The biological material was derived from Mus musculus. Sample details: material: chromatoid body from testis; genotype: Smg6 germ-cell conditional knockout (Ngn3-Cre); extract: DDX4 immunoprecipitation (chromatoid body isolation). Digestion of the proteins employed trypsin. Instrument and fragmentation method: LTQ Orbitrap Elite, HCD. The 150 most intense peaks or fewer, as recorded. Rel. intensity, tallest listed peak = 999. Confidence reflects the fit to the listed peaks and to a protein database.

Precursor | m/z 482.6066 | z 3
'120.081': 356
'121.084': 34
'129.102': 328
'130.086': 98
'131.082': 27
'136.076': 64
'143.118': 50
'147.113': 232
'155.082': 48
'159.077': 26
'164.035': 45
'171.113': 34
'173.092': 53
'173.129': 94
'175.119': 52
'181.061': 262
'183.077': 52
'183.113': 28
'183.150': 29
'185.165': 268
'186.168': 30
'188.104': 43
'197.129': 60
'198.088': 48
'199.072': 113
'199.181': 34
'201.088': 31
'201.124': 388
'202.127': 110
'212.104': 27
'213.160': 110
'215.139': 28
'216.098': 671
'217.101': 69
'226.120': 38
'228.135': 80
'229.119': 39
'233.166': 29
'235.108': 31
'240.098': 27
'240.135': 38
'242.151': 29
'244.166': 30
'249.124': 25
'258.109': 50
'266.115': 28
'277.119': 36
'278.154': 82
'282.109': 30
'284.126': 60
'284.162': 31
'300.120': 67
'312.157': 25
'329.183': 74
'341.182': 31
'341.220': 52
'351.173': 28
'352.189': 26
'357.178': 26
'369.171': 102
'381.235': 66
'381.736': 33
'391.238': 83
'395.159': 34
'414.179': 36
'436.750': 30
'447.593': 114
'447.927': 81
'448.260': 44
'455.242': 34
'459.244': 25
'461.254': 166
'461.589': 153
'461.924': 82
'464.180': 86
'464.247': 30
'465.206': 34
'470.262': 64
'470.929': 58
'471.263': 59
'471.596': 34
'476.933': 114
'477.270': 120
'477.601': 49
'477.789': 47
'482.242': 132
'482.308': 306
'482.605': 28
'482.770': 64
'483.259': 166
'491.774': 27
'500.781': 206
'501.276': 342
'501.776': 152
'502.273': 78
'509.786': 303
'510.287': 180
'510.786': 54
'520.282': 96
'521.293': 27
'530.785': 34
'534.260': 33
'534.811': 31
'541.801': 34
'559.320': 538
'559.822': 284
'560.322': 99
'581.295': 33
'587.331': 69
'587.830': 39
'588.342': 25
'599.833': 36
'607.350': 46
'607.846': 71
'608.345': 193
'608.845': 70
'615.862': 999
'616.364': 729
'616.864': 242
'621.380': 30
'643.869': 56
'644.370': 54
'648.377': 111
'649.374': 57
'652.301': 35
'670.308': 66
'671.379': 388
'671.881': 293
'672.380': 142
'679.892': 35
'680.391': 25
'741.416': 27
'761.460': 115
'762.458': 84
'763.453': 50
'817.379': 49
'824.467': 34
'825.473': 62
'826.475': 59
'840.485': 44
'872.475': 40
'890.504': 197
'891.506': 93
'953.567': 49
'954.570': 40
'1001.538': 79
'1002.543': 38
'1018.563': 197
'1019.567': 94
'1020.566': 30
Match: SQLVQELKELMK [very strong]
PTMs: none
Elemental formula: C63H112N16O20S
Mass error: +1.4 ppm
Matched intensity: 61%
Organism: Mus musculus
Stretches of unproven order: none
Fragment annotation: {"129.102": "y1-H2O", "130.086": "y1-NH3", "147.113": "y1", "185.165": "internal LV-CO", "186.168": "internal LV-CO iso1", "188.104": "a2", "198.088": "b2-H2O", "199.072": "b2-NH3", "213.160": "internal LV", "216.098": "b2", "217.101": "b2 iso1", "228.135": "internal VQ", "240.098": "internal QE-H2O", "242.151": "internal QL", "258.109": "internal QE", "278.154": "y2", "312.157": "b3-NH3", "329.183": "b3", "341.220": "internal QLV", "357.178": "internal VQE", "381.235": "y6^2", "381.736": "y6^2 iso1", "391.238": "y3", "436.750": "y7-H2O^2", "470.262": "internal LVQE", "476.933": "parent-NH3^3", "477.270": "parent-NH3^3 iso1", "477.601": "parent-NH3^3 iso2", "482.605": "parent^3", "500.781": "y8-H2O^2", "501.276": "y8-NH3^2", "501.776": "y8-NH3^2 iso1", "502.273": "y4-H2O", "509.786": "y8^2", "510.287": "y8^2 iso1", "510.786": "y8^2 iso2", "520.282": "y4", "559.320": "y9^2", "559.822": "y9^2 iso1", "560.322": "y9^2 iso2", "607.350": "y10-NH3^2", "615.862": "y10^2", "616.364": "y10^2 iso1", "616.864": "y10^2 iso2", "648.377": "y5", "671.379": "y11-NH3^2", "671.881": "y11-NH3^2 iso1", "672.380": "y11-NH3^2 iso2", "679.892": "y11^2", "680.391": "y11^2 iso1", "761.460": "y6", "762.458": "y6 iso1", "890.504": "y7", "891.506": "y7 iso1", "1001.538": "y8-NH3", "1002.543": "y8-NH3 iso1", "1018.563": "y8", "1019.567": "y8 iso1", "1020.566": "y8 iso2"}